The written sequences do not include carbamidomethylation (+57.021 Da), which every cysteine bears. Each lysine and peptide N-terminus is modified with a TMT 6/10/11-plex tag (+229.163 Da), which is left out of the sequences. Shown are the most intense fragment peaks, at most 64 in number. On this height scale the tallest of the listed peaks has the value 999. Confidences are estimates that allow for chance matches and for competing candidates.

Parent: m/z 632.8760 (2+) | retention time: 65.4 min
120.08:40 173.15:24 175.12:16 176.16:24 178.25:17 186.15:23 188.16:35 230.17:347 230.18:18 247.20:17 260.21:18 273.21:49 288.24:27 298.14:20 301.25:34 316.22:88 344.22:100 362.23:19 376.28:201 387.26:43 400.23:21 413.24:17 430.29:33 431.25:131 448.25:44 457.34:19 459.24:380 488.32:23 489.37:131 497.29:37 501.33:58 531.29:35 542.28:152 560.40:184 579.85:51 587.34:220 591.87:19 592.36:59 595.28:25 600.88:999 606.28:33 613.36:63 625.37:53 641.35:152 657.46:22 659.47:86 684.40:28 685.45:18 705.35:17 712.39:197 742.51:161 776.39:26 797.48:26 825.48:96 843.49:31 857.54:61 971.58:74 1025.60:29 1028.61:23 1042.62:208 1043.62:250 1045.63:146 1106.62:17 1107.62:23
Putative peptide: NDM[+15.9949]VALK
Confidence in the match: 0.99
Formula: C49[13C]8H99N11[15N]2O16S | Calculated mass: 1263.7263 Da | Matched intensity: 63% | Bond coverage: 6 of 6 | Protein's organism: Desulfitobacterium hafniense | Precursor neutral mass: 1263.737 Da | Stretches of unproven order: none
What each peak is: 230.17 = whole tag, 316.22 = a1+, 344.22 = b1+, 376.28 = y1+, 431.25 = a2+, 459.24 = b2+, 489.37 = y2+, 542.28 = b3-CH4SO+, 560.40 = y3+, 600.88 = parent-CH4SO++, 606.28 = b3+, 641.35 = b4-CH4SO+, 659.47 = y4+, 705.35 = b4+, 712.39 = b5-CH4SO+, 742.51 = y5-CH4SO+, 776.39 = b5+, 825.48 = b6-CH4SO+, 857.54 = y6-CH4SO+

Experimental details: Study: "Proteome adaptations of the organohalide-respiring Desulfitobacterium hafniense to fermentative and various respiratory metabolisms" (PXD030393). Sample from Desulfitobacterium hafniense DCB-2. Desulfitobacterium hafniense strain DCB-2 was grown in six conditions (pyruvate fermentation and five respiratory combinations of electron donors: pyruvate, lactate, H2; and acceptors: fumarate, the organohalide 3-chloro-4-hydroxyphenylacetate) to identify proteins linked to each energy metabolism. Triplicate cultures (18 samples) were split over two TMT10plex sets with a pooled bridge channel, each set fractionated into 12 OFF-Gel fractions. Sample details: strain: DCB-2; material: cells; extract: OFF-Gel peptide fraction; fraction: 07. The digestion used trypsin. Setup: Orbitrap Fusion Lumos, HCD.